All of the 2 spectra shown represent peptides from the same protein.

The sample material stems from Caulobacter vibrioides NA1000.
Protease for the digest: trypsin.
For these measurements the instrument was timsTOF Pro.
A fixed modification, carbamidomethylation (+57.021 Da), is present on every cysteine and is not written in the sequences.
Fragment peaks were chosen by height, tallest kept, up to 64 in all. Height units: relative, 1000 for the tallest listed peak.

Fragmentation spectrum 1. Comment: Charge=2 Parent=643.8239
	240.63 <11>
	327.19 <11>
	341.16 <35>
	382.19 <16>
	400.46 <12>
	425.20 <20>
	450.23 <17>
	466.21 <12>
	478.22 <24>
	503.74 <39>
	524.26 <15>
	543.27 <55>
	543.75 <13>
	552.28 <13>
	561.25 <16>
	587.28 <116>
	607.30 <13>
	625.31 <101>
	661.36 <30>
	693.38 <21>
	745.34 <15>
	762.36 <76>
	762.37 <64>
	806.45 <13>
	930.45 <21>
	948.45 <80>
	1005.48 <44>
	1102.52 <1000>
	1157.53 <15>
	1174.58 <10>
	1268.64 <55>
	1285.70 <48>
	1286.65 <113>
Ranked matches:
1. IAPGWHTYWR 0.99
Assigned peaks:
341.16,internal-PGW
466.21,y6-NH3 2+
478.22,internal-PGWH
524.26,y3
587.28,y9 2+
607.30,y4-H2O
625.31,y4
745.34,y5-NH3
762.37,y5
930.45,y6-H2O
948.45,y6
1005.48,y7
1102.52,y8
1286.65,parent

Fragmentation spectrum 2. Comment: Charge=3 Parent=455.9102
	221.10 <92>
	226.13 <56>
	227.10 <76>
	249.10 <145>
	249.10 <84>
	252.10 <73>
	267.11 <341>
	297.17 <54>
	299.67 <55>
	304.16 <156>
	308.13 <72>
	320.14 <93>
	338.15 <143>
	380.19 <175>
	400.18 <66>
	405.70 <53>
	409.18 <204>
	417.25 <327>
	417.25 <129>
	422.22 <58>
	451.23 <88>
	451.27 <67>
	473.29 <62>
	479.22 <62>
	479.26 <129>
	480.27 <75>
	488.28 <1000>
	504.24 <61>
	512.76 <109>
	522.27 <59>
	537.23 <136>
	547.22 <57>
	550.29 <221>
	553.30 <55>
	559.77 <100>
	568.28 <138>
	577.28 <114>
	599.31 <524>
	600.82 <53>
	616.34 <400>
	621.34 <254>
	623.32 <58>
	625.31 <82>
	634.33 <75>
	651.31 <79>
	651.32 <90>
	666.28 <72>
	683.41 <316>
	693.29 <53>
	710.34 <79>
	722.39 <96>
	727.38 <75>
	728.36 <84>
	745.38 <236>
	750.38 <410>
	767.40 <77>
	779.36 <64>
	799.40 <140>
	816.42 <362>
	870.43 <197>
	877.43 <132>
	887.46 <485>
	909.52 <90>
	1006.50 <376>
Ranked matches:
1. VIEHAAEQAIER 0.99
Assigned peaks:
299.67,y5-H2O 2+
304.16,y2
320.14,internal-EHA-H2O
338.15,internal-EHA
380.19,internal-IEH
400.18,internal-AAEQ
409.18,internal-EHAA
417.25,y3
451.23,internal-IEHA
479.26,b4
488.28,y4
504.24,y9-NH3 2+
512.76,y9 2+
550.29,b5
568.28,y10-H2O 2+
577.28,y10 2+
599.31,y5-NH3
616.34,y5
621.34,b6
625.31,y11-NH3 2+
722.39,a7
727.38,y6-H2O
728.36,y6-NH3
745.38,y6
750.38,b7
799.40,y7-NH3
816.42,y7
870.43,y8-NH3
887.46,y8
1006.50,y9-H2O

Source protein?
Thiol:disulfide interchange protein DsbD (CCNA_00217, A0A0H3C693).

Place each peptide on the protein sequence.
IAPGWHTYWR (59-68), VIEHAAEQAIER (225-236).

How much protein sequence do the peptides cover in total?
Sequence coverage: 22/716 residues, 3%.